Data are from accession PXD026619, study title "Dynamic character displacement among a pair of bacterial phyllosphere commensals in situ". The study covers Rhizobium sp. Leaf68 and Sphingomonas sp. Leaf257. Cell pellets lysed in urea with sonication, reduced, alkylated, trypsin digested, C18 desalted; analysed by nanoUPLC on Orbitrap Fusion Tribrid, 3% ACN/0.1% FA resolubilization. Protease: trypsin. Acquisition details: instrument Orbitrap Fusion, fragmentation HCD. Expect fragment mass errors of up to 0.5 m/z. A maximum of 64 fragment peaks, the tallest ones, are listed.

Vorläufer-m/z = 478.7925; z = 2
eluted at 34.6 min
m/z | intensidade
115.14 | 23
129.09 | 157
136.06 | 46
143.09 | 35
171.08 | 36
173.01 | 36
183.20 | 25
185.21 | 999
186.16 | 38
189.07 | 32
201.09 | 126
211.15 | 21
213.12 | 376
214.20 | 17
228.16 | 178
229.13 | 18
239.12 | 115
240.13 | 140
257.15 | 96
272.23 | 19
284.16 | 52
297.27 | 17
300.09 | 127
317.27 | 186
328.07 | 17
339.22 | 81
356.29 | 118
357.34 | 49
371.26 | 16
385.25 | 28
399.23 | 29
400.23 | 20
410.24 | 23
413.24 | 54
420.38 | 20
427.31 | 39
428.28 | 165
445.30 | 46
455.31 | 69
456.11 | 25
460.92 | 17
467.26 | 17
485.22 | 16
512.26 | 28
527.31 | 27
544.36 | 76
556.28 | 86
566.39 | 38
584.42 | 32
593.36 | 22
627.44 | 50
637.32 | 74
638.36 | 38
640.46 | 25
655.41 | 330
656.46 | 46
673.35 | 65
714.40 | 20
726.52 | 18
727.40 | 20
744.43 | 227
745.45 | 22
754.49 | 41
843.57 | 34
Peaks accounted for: 171.08 = y2-H2O, 185.21 = a2, 189.07 = y2, 213.12 = b2, 284.16 = b3, 317.27 = y3, 413.24 = b4, 427.31 = y4-H2O, 428.28 = y4-NH3, 445.30 = y4, 512.26 = b5, 527.31 = y5-NH3, 544.36 = y5, 640.46 = b6, 655.41 = y6-H2O, 673.35 = y6, 744.43 = y7, 745.45 = y7 iso1, 843.57 = y8
Shortlist:
  IVAEVQKVA (confidence 0.99)
Mass error: +0.2 ppm
Intensity explained: 55%
Bonds covered: 7 of 8
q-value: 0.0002
Protein match: Succinate--CoA ligase [ADP-forming] subunit beta (sucC, A0A147IW44)
Residues: 391-399
Neutral mass: 955.570 Da
Residues whose order the peaks leave open: V8-A9